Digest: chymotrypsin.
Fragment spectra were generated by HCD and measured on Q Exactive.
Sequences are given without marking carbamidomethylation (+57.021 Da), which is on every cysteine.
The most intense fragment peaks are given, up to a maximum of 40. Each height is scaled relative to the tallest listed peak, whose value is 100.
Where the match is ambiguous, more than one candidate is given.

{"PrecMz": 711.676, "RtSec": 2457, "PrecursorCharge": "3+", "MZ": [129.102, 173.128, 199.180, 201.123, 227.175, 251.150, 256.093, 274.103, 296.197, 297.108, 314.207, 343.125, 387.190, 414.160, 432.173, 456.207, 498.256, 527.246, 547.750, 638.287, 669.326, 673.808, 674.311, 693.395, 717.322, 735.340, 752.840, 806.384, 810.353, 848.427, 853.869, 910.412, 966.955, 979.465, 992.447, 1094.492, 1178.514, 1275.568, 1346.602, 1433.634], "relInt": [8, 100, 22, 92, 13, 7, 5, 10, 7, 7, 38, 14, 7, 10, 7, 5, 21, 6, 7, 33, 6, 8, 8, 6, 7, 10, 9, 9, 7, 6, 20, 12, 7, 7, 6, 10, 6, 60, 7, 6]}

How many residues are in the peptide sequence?
Length: 20 residues.

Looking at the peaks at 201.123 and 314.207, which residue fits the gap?
Delta = 113.084; match: leucine or isoleucine (L/I) (residue mass 113.084).

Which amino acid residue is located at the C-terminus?
Tyrosine, Y.

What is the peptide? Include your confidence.
TVILSDASAPGEGEHKIMDY (prob. 0.99)

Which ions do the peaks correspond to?
297.108 [y2+] | 669.326 [y5+] | 806.384 [y6+] | 992.447 [y8+] | 1178.514 [y10+] | 1275.568 [y11+] | 638.287 [y11++] | 1346.602 [y12+] | 673.808 [y12++] | 1433.634 [y13+] | 717.322 [y13++] | 752.840 [y14++] | 810.353 [y15++] | 853.869 [y16++] | 910.412 [y17++] | 966.955 [y18++] | 201.123 [b2+] | 314.207 [b3+] | 296.197 [b3-H2O+] | 173.128 [a2+] | 199.180 [internal-IL-CO] | 227.175 [internal-IL] | 256.093 [internal-SDA-H2O] | 274.103 [internal-SDA] | 387.190 [internal-LSDA] | 674.311 [y12++ isotope]

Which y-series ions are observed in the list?
y2, y5, y6, y8, y10, y11, y12, y13, y14, y15, y16, y17 and y18.

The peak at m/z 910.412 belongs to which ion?
Ion y17++ is the peak at m/z 910.412: the last 17 residues (LSDASAPGEGEHKIMDY), charge 2+.

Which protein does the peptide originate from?
5'-3' exoribonuclease 2 (XRN2, Q9H0D6), residues 192 to 211.

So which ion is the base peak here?
The signal at m/z 173.128 is annotated a2+: the first 2 residues (TV), charge 1+, minus CO.